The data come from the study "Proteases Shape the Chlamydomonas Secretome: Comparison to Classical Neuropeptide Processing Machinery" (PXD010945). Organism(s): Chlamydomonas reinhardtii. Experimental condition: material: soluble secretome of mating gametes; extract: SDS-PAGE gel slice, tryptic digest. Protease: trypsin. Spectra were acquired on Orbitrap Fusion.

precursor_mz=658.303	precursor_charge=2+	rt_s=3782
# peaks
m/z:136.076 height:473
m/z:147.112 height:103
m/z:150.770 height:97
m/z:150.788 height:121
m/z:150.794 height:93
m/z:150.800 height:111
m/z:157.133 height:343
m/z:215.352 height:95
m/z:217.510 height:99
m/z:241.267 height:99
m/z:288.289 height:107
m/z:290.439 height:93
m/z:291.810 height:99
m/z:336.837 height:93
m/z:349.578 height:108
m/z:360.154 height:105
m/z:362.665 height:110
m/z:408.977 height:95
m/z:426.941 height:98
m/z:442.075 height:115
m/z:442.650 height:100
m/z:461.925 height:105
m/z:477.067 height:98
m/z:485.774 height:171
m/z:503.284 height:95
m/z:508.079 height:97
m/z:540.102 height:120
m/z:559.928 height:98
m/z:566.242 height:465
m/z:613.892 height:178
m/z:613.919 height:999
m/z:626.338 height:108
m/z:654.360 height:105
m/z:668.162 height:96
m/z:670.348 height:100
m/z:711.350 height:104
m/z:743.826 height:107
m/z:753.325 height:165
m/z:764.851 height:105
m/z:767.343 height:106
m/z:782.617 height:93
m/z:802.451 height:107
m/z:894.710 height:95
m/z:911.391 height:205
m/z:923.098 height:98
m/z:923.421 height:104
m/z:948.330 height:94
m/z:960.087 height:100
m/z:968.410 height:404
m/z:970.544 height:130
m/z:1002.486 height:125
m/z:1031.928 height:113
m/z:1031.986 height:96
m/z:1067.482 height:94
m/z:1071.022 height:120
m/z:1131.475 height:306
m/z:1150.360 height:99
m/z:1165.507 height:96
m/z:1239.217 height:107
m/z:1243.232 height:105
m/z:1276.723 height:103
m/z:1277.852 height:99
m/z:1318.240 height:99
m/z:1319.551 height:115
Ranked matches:
#1 ALYGSAM[Oxidation]SWADK | fairly high, 90%
Molecular formula: C58H86N14O19S; Share of listed intensity explained: 28%; Backbone bonds with an ion: 5 of 11; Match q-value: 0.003; Protein: PB1 domain-containing protein (CHLRE_10g430501v5, A0A2K3D9U2); Measured neutral mass: 1314.591 Da
Peak assignments: y1 = 147.112; y6 = 753.325; y8 = 911.391; y9 = 968.410; y10 = 1131.475; y10++ = 566.242; y10-CH4SO = 1067.482; a2 = 157.133; Y immonium = 136.076